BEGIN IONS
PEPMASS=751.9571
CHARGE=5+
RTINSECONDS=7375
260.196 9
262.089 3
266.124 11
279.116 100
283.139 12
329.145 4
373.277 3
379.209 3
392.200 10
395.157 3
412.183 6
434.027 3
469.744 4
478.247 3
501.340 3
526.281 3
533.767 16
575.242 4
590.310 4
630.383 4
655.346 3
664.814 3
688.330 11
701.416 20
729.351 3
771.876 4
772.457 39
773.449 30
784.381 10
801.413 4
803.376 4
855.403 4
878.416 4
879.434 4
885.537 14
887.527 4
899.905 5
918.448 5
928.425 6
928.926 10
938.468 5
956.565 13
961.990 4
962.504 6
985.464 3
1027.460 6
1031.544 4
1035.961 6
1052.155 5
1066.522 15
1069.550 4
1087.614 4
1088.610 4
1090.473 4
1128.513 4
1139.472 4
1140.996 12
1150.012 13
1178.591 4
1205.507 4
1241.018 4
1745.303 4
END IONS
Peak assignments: 260.196 y_2; 266.124 internal HQ; 279.116 b_2; 283.139 internal PNA; 329.145 internal AEQ; 373.277 y_3; 379.209 internal IHQ; 392.200 b_3; 412.183 internal PNAE; 501.340 y_4; 575.242 internal PNAEY; 630.383 y_5; 688.330 internal PNAEYL; 701.416 y_6; 772.457 y_7; 803.376 b_7; 855.403 y_25+++; 885.537 y_8; 899.905 y_17++; 928.425 y_18++; 928.926 y_18++ M+1; 956.565 y_9; 1027.460 y_21-NH3++; 1035.961 y_21++; 1087.614 y_10; 1088.610 y_10 M+1; 1140.996 y_23-H2O++; 1150.012 y_23++
Sequence: FMLPNAEYLIHQPMGGTGGGTQQSDMAIAAEQLLK plus a calcium ion in place of two protons (+37.947 Da), site not determined
How sure: highly likely

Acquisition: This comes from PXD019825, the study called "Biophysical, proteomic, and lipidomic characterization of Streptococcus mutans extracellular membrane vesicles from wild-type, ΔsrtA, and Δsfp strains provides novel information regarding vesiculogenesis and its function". The analysed material came from Streptococcus mutans serotype C. Peptides were produced with trypsin as the protease. Acquisition was done on Q Exactive HF.